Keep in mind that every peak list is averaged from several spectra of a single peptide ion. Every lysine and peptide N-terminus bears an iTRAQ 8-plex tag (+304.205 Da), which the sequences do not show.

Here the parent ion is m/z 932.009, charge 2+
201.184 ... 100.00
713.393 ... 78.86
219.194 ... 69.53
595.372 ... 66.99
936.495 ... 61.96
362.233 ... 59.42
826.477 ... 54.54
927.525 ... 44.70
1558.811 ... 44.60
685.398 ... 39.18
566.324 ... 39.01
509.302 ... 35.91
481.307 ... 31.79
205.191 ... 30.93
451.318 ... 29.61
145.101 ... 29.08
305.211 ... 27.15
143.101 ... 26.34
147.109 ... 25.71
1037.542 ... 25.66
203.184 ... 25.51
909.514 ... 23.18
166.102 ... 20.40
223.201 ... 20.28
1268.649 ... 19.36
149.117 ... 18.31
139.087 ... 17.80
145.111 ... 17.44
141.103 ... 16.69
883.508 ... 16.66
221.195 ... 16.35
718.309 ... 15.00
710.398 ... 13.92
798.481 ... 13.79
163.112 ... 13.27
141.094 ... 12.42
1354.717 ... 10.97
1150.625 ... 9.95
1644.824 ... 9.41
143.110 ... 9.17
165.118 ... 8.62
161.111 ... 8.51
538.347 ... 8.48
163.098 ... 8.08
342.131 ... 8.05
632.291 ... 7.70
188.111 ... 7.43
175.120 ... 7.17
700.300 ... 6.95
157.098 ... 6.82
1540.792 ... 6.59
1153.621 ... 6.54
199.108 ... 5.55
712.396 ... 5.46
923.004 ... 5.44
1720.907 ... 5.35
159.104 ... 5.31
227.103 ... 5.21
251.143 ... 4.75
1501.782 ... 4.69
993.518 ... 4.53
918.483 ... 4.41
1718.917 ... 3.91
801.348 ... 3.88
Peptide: GFGFITPEDGSK, very high
Mods: only the fixed ones | Molecular formula: C71[13C]14H131N19[15N]2O25 | Share of listed intensity explained: 53% | Bonds covered: 10 of 11 | From protein: Cold shock-like protein CspE (cspE, P0A972) | Protein's organism: Escherichia coli | Order not fixed by the main ion series: P7-E8
Identified fragments:
713.393 b(4)+
595.372 y(3)+
936.495 y(6)+
362.233 b(1)+
826.477 b(5)+
927.525 b(6)+
685.398 a(4)+
566.324 b(3)+
509.302 b(2)+
481.307 a(2)+
451.318 y(1)+
305.211 cleaved tag
1037.542 y(7)+
909.514 b(6)-H2O+
1268.649 b(9)+
710.398 y(4)+
798.481 a(5)+
1354.717 y(10)+
1150.625 y(8)+
538.347 y(2)+
342.131 int(PED)
1153.621 b(8)+
199.108 int(TP)
923.004 precursor-H2O++
227.103 int(PE)
1501.782 y(11)+
918.483 y(6)-H2O+

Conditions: Organism of origin: Escherichia coli. Method used for fragmentation: HCD.